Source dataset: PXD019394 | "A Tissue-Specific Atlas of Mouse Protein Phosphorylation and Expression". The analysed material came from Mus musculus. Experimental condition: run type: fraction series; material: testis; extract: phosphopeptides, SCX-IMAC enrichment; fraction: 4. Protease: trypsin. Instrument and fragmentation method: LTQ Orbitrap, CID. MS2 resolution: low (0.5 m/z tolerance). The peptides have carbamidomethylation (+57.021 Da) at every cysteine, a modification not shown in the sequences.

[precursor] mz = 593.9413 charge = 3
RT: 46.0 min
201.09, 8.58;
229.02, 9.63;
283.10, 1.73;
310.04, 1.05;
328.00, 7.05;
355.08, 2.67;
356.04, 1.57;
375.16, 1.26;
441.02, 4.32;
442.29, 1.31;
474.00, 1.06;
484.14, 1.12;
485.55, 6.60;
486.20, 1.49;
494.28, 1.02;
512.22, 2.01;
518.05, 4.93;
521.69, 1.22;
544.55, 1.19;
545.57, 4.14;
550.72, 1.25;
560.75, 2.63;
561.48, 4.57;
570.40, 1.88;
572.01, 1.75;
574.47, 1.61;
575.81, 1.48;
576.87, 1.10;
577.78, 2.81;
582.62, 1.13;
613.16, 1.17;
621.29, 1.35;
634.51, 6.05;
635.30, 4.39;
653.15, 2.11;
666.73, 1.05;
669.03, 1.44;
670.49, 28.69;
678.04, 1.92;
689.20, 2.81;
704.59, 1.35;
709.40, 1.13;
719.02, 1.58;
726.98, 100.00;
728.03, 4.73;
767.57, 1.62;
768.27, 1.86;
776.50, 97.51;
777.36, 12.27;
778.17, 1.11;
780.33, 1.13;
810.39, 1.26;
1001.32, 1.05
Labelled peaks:
ion	m/z
y3 +AHK	355.08
y8^2	485.55
y10^2 +LA	577.78
y11^2 +N	634.51
y12^2 +A	670.49
y13^2 +L	726.98
y14^2 +V	776.50
y14^3	518.05
b2 +DL	229.02
b3 +V	328.00
b5 +LA	512.22
y6-17	689.20
a2	201.09
Possible identities:
  DLVLANLAS[+79.9663]PSS[+79.9663]PAHK (70%)
  DLVLANLASPS[+79.9663]S[+79.9663]PAHK (25%)
Organism: Mus musculus
Neutral mass: 1778.802 Da